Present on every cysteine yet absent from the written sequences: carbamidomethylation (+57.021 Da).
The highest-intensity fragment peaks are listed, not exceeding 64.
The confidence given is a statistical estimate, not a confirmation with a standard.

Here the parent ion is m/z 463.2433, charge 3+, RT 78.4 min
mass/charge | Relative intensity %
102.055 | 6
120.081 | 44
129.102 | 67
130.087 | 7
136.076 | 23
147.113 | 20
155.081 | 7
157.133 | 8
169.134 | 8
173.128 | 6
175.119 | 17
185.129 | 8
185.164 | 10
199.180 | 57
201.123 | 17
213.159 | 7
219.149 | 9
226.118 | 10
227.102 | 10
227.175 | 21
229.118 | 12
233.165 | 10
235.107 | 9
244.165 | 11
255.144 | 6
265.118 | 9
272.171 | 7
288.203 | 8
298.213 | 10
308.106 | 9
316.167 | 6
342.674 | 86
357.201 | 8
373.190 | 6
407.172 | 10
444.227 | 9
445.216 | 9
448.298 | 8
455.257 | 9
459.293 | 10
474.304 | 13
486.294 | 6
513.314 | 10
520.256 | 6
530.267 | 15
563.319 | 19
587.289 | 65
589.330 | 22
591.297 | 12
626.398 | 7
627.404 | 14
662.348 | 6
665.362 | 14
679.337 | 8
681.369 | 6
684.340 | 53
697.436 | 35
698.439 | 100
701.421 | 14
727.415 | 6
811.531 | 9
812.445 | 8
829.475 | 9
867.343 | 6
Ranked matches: {"FCVLALPGGNSPR": "99%"}
PTMs: only the fixed ones
Elemental formula: C61H98N18O17S
Calculated mass: 1386.7078 Da
Explained intensity: 32%
Bond coverage: 9 of 12
Measured neutral mass: 1386.708 Da
Residues the ladder does not order: F1-C2, G9-S11
Peak annotations:
| m/z | ion |
|---|---|
| 175.12 | y1 |
| 272.17 | y2 |
| 530.27 | y5 |
| 587.29 | y6 |
| 684.34 | y7 |
| 342.67 | y7 2+ |
| 308.11 | b2 |
| 407.17 | b3 |
| 520.26 | b4 |
| 591.30 | b5 |
| 255.14 | y2-NH3 |
| 373.19 | int. CVL |
| 444.23 | int. CVLA |
| 120.08 | imm(F) |
Probable second peptide in the scan: IIAILQPR (2+), giving b2 227.18, b3 298.21, y4 513.31, y5 626.40, y6 697.44

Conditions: Peptides were produced with trypsin as the protease. Acquired on Orbitrap Exploris 480 with HCD.